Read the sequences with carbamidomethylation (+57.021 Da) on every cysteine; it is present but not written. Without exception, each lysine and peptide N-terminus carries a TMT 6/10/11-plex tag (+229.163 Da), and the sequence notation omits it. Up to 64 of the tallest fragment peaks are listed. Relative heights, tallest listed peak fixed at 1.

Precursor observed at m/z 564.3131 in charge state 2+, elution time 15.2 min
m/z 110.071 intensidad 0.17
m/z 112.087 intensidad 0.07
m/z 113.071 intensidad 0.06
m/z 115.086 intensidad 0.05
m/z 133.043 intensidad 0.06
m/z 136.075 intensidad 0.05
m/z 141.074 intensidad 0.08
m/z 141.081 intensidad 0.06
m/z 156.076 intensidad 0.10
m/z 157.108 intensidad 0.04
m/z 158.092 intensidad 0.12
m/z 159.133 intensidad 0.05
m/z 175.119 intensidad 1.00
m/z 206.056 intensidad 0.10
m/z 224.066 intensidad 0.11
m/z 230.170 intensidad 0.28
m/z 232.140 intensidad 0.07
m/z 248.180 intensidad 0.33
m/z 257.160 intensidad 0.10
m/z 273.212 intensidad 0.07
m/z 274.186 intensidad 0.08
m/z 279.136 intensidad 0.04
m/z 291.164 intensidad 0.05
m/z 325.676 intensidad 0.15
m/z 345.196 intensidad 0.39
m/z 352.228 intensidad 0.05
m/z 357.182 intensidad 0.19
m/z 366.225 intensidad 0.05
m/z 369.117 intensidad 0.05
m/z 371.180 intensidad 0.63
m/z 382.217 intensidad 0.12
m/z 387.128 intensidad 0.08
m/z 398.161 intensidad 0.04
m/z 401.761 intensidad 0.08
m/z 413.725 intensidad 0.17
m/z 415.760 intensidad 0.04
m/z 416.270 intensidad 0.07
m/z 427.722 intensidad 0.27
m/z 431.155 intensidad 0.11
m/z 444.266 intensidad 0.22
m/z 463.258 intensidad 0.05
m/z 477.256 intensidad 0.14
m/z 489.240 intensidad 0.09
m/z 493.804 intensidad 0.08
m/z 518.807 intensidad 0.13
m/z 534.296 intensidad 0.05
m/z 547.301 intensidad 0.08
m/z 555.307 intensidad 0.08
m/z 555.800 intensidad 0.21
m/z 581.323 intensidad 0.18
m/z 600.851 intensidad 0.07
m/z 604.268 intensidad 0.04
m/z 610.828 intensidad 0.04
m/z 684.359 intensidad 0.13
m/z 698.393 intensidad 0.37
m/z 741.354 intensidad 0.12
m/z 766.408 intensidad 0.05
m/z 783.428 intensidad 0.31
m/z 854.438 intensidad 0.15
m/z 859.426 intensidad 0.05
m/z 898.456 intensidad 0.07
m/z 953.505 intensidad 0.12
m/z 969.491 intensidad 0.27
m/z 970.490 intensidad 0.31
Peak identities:
175.119	y1 +R
274.186	y2 +V
547.301	y4 +CI
684.359	y5 +H
783.428	y6 +V
345.196	b1 +D
444.266	b2 +V
581.323	b3 +H
741.354	b4 +C
371.180	b4(2+)
854.438	b5 +I
427.722	b5(2+)
953.505	b6 +V
477.256	b6(2+)
157.108	y1-18
158.092	y1-17
257.160	y2-17
766.408	y6-17
416.270	a2
555.307	prec-18(2+)
555.800	prec-17(2+)
110.071	H immonium
112.087	R-17 immonium
133.043	C(cam) immonium
230.170	tag ion
Assignment: DVHCIVR [99%]
PTMs: only the fixed ones | Elemental formula: C45[13C]4H83N14[15N]O13S | Mass error: -0.3 ppm | Intensity explained: 56% | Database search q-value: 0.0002 | Source protein: Adenylosuccinate synthetase (purA, A0ABX6NJT5) | Residues: 26-32 | Measured neutral mass: 1126.612 Da | Order taken from the database: none

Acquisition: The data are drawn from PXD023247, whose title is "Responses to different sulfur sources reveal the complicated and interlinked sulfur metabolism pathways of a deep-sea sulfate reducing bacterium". The sample comes from Oceanidesulfovibrio marinus. Experimental condition: run type: fraction series; strain: CS1; material: cells. The peptides come from proteins digested with trypsin. Data were collected with HCD fragmentation on Q Exactive Plus.